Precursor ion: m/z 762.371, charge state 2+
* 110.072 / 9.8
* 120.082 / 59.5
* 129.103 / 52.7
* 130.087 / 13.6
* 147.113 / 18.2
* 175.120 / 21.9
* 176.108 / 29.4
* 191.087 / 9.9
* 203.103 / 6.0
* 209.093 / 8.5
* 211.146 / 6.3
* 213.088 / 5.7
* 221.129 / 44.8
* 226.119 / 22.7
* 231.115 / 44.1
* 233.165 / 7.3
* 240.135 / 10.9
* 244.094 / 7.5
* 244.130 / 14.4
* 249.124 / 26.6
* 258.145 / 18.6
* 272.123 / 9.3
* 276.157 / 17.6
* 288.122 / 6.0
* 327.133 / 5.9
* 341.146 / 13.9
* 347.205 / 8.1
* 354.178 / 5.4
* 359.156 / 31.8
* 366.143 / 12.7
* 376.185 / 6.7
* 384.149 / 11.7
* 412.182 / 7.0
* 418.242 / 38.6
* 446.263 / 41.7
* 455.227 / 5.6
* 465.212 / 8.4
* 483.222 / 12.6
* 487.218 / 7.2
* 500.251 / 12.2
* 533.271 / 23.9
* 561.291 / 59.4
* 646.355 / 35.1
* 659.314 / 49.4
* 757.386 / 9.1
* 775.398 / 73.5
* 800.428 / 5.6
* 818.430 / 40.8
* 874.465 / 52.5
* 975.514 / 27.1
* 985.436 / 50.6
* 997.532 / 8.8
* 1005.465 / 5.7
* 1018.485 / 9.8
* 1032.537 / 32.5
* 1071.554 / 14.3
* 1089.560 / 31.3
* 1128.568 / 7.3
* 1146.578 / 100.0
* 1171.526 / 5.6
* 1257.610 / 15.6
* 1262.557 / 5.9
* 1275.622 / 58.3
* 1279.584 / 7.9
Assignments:
175.12	y1
347.21	y3
418.24	y4
533.27	y5
646.36	y6
775.40	y7
874.47	y8
975.51	y9
1032.54	y10
1089.56	y11
1146.58	y12
1275.62	y13
249.12	b2
757.39	y7-H2O
1071.55	y11-H2O
1128.57	y12-H2O
1257.61	y13-H2O
231.12	b2-H2O
221.13	a2
226.12	internal AAT-H2O
240.14	internal GTV-H2O
244.09	internal EGG
244.13	internal AAT
258.15	internal GTV
288.12	internal TEG
359.16	internal DAAT
120.08	Imm-F
Possible peptides: {"FTEGGGTVELDAATR": "confident, 99%"}
Mods: none
Molecular formula: C64H102N18O25
Theoretical neutral mass: 1522.7264 Da
Explained intensity: 58%
Cleavages seen: 12 of 14
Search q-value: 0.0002
Protein's organism: Streptomyces rimosus
Observed mass: 1522.727 Da
Residues whose order the peaks leave open: F1-T2, A13-T14

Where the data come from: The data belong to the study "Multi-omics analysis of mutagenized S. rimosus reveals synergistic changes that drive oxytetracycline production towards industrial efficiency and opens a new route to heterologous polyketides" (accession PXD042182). Source species: Streptomyces rimosus subsp. rimosus. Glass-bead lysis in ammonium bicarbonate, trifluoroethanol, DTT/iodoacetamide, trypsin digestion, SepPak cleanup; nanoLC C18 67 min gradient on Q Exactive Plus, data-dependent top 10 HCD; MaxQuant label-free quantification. The sample: material: cells. Proteolysis: trypsin. Processing: isotope clusters collapsed and converted to charge 1; other peaks left as measured.